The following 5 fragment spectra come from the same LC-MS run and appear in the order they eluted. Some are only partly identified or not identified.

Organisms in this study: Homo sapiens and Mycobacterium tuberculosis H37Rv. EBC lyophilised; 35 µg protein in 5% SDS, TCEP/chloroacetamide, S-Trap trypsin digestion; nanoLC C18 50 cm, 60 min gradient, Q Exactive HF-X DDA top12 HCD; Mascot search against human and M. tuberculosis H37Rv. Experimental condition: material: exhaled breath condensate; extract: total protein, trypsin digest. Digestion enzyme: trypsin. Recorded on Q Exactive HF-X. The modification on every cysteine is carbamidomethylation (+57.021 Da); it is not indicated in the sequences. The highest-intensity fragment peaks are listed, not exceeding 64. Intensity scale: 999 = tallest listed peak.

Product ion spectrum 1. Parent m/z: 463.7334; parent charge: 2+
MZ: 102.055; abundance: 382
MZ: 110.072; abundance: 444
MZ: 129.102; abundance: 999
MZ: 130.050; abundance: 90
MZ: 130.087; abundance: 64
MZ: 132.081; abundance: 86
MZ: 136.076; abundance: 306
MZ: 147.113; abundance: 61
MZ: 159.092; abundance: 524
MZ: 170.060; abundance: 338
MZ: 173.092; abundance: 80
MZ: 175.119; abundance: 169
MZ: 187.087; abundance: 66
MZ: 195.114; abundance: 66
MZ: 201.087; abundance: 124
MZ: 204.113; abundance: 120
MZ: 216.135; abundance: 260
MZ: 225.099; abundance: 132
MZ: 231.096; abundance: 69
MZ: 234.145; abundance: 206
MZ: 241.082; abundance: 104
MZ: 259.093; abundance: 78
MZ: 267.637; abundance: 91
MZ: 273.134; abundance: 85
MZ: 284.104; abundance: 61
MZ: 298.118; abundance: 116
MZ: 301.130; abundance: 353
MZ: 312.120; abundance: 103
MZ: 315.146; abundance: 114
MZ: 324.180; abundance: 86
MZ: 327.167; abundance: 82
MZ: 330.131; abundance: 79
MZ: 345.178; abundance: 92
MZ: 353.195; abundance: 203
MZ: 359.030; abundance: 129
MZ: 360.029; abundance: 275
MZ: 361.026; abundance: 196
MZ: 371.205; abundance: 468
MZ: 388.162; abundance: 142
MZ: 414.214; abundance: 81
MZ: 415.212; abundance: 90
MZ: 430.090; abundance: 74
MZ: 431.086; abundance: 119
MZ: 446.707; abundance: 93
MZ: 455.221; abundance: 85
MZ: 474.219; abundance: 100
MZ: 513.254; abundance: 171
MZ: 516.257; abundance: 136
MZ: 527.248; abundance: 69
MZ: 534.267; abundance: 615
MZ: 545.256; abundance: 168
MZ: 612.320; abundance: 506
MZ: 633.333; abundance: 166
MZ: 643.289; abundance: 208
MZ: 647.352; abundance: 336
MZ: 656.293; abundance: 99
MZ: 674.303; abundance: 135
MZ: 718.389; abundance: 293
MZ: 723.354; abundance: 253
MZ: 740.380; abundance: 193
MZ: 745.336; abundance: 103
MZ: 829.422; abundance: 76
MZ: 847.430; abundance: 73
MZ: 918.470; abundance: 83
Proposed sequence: WQVSNHR
Match probability: 0.95
Competing matches: nothing close
Modified residues: none
Bonds covered: 4 of 6
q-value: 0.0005
Organism: Mycobacterium tuberculosis
Precursor neutral mass: 925.452 Da
Order not fixed by the main ion series: S4-H6
Assigned peaks:
MZ: 102.055; abundance: 382; id: ?
MZ: 110.072; abundance: 444; id: H immonium
MZ: 129.102; abundance: 999; id: ?
MZ: 130.050; abundance: 90; id: ?
MZ: 130.087; abundance: 64; id: ?
MZ: 132.081; abundance: 86; id: ?
MZ: 136.076; abundance: 306; id: ?
MZ: 147.113; abundance: 61; id: ?
MZ: 159.092; abundance: 524; id: W immonium
MZ: 170.060; abundance: 338; id: ?
MZ: 173.092; abundance: 80; id: ?
MZ: 175.119; abundance: 169; id: y(1)
MZ: 187.087; abundance: 66; id: ?
MZ: 195.114; abundance: 66; id: ?
MZ: 201.087; abundance: 124; id: ?
MZ: 204.113; abundance: 120; id: ?
MZ: 216.135; abundance: 260; id: ?
MZ: 225.099; abundance: 132; id: ?
MZ: 231.096; abundance: 69; id: ?
MZ: 234.145; abundance: 206; id: ?
MZ: 241.082; abundance: 104; id: ?
MZ: 259.093; abundance: 78; id: ?
MZ: 267.637; abundance: 91; id: ?
MZ: 273.134; abundance: 85; id: ?
MZ: 284.104; abundance: 61; id: ?
MZ: 298.118; abundance: 116; id: b(2)-NH3
MZ: 301.130; abundance: 353; id: ?
MZ: 312.120; abundance: 103; id: ?
MZ: 315.146; abundance: 114; id: b(2)
MZ: 324.180; abundance: 86; id: ?
MZ: 327.167; abundance: 82; id: ?
MZ: 330.131; abundance: 79; id: ?
MZ: 345.178; abundance: 92; id: ?
MZ: 353.195; abundance: 203; id: ?
MZ: 359.030; abundance: 129; id: ?
MZ: 360.029; abundance: 275; id: ?
MZ: 361.026; abundance: 196; id: ?
MZ: 371.205; abundance: 468; id: ?
MZ: 388.162; abundance: 142; id: ?
MZ: 414.214; abundance: 81; id: b(3)
MZ: 415.212; abundance: 90; id: ?
MZ: 430.090; abundance: 74; id: ?
MZ: 431.086; abundance: 119; id: ?
MZ: 446.707; abundance: 93; id: ?
MZ: 455.221; abundance: 85; id: prec-NH3++
MZ: 474.219; abundance: 100; id: ?
MZ: 513.254; abundance: 171; id: y(4)
MZ: 516.257; abundance: 136; id: ?
MZ: 527.248; abundance: 69; id: ?
MZ: 534.267; abundance: 615; id: ?
MZ: 545.256; abundance: 168; id: ?
MZ: 612.320; abundance: 506; id: y(5)
MZ: 633.333; abundance: 166; id: ?
MZ: 643.289; abundance: 208; id: ?
MZ: 647.352; abundance: 336; id: ?
MZ: 656.293; abundance: 99; id: ?
MZ: 674.303; abundance: 135; id: ?
MZ: 718.389; abundance: 293; id: ?
MZ: 723.354; abundance: 253; id: y(6)-NH3
MZ: 740.380; abundance: 193; id: y(6)
MZ: 745.336; abundance: 103; id: ?
MZ: 829.422; abundance: 76; id: ?
MZ: 847.430; abundance: 73; id: ?
MZ: 918.470; abundance: 83; id: ?

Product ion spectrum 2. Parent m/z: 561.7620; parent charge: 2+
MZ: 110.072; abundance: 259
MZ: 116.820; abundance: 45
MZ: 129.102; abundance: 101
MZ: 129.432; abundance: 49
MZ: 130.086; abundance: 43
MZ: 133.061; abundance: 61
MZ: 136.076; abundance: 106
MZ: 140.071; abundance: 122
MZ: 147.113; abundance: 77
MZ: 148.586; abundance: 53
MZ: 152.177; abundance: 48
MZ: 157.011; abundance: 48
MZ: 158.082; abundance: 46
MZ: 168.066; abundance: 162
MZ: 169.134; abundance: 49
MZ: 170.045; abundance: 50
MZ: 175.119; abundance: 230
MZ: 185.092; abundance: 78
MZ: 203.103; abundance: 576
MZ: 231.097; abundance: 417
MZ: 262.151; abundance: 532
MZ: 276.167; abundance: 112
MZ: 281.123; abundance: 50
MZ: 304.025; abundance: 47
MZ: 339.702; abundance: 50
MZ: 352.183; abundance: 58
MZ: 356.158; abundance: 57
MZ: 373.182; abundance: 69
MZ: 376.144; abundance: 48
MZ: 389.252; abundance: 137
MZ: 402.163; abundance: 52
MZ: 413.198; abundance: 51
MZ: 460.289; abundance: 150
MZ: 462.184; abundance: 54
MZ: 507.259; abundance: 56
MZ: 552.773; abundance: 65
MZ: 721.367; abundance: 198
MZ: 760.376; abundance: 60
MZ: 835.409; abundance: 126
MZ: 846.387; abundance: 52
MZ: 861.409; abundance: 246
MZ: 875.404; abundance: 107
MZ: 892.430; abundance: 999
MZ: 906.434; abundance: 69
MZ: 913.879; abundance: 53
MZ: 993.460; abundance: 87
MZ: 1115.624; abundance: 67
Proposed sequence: TEGNCTALTR
Match probability: 0.95
Competing matches: nothing close
Modified residues: only the fixed ones
Bonds covered: 7 of 9
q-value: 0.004
Organism: Homo sapiens
Precursor neutral mass: 1121.509 Da
Order not fixed by the main ion series: T1-E2, C5-T6
Assigned peaks:
MZ: 110.072; abundance: 259; id: ?
MZ: 116.820; abundance: 45; id: ?
MZ: 129.102; abundance: 101; id: ?
MZ: 129.432; abundance: 49; id: ?
MZ: 130.086; abundance: 43; id: ?
MZ: 133.061; abundance: 61; id: ?
MZ: 136.076; abundance: 106; id: ?
MZ: 140.071; abundance: 122; id: ?
MZ: 147.113; abundance: 77; id: ?
MZ: 148.586; abundance: 53; id: ?
MZ: 152.177; abundance: 48; id: ?
MZ: 157.011; abundance: 48; id: ?
MZ: 158.082; abundance: 46; id: ?
MZ: 168.066; abundance: 162; id: ?
MZ: 169.134; abundance: 49; id: ?
MZ: 170.045; abundance: 50; id: ?
MZ: 175.119; abundance: 230; id: y(1)
MZ: 185.092; abundance: 78; id: ?
MZ: 203.103; abundance: 576; id: a(2)
MZ: 231.097; abundance: 417; id: b(2)
MZ: 262.151; abundance: 532; id: ?
MZ: 276.167; abundance: 112; id: y(2)
MZ: 281.123; abundance: 50; id: ?
MZ: 304.025; abundance: 47; id: ?
MZ: 339.702; abundance: 50; id: ?
MZ: 352.183; abundance: 58; id: y(6)-H2O++
MZ: 356.158; abundance: 57; id: ?
MZ: 373.182; abundance: 69; id: ?
MZ: 376.144; abundance: 48; id: ?
MZ: 389.252; abundance: 137; id: y(3)
MZ: 402.163; abundance: 52; id: b(4)
MZ: 413.198; abundance: 51; id: ?
MZ: 460.289; abundance: 150; id: y(4)
MZ: 462.184; abundance: 54; id: ?
MZ: 507.259; abundance: 56; id: ?
MZ: 552.773; abundance: 65; id: ?
MZ: 721.367; abundance: 198; id: y(6)
MZ: 760.376; abundance: 60; id: ?
MZ: 835.409; abundance: 126; id: y(7)
MZ: 846.387; abundance: 52; id: ?
MZ: 861.409; abundance: 246; id: ?
MZ: 875.404; abundance: 107; id: y(8)-NH3
MZ: 892.430; abundance: 999; id: y(8)
MZ: 906.434; abundance: 69; id: ?
MZ: 913.879; abundance: 53; id: ?
MZ: 993.460; abundance: 87; id: ?
MZ: 1115.624; abundance: 67; id: ?

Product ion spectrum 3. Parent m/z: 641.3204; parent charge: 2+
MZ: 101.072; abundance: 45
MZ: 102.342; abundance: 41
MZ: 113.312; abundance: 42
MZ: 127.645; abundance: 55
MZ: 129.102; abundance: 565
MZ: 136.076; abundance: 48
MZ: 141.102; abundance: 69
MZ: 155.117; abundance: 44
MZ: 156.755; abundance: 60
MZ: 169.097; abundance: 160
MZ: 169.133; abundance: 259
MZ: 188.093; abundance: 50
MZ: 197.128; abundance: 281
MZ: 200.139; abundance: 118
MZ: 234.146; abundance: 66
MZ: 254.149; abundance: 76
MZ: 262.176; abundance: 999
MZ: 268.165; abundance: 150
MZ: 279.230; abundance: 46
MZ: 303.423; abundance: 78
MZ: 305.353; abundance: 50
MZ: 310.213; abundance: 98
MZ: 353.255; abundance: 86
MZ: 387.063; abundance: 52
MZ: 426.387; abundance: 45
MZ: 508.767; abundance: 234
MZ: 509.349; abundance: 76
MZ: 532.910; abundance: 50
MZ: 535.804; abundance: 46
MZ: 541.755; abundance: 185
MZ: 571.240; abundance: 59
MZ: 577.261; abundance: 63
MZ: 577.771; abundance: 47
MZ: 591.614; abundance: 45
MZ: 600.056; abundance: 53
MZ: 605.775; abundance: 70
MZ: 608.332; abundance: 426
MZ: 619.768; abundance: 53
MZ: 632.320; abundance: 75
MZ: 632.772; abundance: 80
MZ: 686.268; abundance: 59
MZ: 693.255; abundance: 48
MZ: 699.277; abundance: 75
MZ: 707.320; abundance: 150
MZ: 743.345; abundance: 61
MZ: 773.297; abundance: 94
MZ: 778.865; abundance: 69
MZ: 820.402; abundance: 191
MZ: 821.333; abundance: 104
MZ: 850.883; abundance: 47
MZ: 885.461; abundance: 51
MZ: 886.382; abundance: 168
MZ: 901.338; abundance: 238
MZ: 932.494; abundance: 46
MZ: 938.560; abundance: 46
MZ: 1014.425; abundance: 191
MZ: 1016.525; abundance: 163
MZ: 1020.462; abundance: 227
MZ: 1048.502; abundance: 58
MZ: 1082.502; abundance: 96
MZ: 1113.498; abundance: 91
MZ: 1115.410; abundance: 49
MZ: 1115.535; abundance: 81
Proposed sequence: unknown
Precursor neutral mass: 1280.626 Da

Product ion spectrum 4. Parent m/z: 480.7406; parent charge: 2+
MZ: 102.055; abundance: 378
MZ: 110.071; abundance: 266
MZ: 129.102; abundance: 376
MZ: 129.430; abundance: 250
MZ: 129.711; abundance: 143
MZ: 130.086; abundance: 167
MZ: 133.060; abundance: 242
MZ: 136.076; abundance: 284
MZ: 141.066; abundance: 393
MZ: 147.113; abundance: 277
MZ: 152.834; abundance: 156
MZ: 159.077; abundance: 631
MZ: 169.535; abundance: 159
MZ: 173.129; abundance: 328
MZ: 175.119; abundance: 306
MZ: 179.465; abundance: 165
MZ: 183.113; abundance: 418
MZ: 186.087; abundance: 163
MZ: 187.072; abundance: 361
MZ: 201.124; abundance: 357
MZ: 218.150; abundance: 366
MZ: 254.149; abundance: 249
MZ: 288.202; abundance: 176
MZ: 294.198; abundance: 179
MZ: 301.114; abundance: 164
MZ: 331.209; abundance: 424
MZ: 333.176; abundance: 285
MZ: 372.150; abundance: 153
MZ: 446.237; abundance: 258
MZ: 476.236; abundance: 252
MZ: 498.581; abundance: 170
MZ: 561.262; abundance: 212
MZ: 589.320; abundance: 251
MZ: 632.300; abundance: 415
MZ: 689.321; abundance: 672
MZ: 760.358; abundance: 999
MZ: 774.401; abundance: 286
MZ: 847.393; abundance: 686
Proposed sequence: LSAGADDVGR
Match probability: 0.99
Competing matches: nothing close
Modified residues: none
Bonds covered: 8 of 9
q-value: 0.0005
Organism: Mycobacterium tuberculosis
Precursor neutral mass: 959.467 Da
Order not fixed by the main ion series: V8-G9
Assigned peaks:
MZ: 102.055; abundance: 378; id: ?
MZ: 110.071; abundance: 266; id: ?
MZ: 129.102; abundance: 376; id: ?
MZ: 129.430; abundance: 250; id: ?
MZ: 129.711; abundance: 143; id: ?
MZ: 130.086; abundance: 167; id: ?
MZ: 133.060; abundance: 242; id: ?
MZ: 136.076; abundance: 284; id: ?
MZ: 141.066; abundance: 393; id: int SA-H2O
MZ: 147.113; abundance: 277; id: ?
MZ: 152.834; abundance: 156; id: ?
MZ: 159.077; abundance: 631; id: int SA
MZ: 169.535; abundance: 159; id: ?
MZ: 173.129; abundance: 328; id: a(2)
MZ: 175.119; abundance: 306; id: y(1)
MZ: 179.465; abundance: 165; id: ?
MZ: 183.113; abundance: 418; id: b(2)-H2O
MZ: 186.087; abundance: 163; id: ?
MZ: 187.072; abundance: 361; id: int AD
MZ: 201.124; abundance: 357; id: b(2)
MZ: 218.150; abundance: 366; id: ?
MZ: 254.149; abundance: 249; id: b(3)-H2O
MZ: 288.202; abundance: 176; id: ?
MZ: 294.198; abundance: 179; id: ?
MZ: 301.114; abundance: 164; id: ?
MZ: 331.209; abundance: 424; id: y(3)
MZ: 333.176; abundance: 285; id: ?
MZ: 372.150; abundance: 153; id: ?
MZ: 446.237; abundance: 258; id: y(4)
MZ: 476.236; abundance: 252; id: ?
MZ: 498.581; abundance: 170; id: ?
MZ: 561.262; abundance: 212; id: y(5)
MZ: 589.320; abundance: 251; id: ?
MZ: 632.300; abundance: 415; id: y(6)
MZ: 689.321; abundance: 672; id: y(7)
MZ: 760.358; abundance: 999; id: y(8)
MZ: 774.401; abundance: 286; id: ?
MZ: 847.393; abundance: 686; id: y(9)

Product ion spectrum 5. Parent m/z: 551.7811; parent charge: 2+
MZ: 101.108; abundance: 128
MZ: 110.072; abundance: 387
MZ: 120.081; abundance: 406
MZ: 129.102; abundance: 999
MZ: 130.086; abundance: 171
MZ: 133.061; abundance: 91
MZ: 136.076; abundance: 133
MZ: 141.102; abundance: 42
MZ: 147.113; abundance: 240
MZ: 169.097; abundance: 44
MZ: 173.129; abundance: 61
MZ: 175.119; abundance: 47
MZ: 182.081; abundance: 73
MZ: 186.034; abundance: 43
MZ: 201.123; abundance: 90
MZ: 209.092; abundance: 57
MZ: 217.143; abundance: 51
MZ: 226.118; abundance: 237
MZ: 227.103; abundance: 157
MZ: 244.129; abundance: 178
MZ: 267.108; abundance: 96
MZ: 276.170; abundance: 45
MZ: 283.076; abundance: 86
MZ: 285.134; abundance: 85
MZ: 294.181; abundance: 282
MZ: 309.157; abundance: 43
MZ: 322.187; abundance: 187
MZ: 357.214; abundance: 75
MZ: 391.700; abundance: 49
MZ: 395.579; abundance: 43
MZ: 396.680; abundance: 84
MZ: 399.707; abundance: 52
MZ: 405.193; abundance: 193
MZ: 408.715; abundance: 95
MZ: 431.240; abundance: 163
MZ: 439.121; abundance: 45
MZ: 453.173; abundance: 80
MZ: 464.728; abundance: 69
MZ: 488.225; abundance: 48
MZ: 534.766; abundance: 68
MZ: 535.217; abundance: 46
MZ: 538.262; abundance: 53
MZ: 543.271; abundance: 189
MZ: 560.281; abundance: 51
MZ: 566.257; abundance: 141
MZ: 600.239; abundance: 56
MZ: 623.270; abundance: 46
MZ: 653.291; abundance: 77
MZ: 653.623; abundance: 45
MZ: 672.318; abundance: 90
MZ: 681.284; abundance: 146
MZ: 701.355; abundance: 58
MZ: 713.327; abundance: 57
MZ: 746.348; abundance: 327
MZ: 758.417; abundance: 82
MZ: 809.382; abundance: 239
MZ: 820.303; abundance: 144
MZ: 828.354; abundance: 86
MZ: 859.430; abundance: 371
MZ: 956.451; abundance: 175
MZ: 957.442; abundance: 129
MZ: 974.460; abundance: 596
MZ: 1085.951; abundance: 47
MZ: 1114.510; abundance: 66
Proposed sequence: unidentified
Precursor neutral mass: 1101.548 Da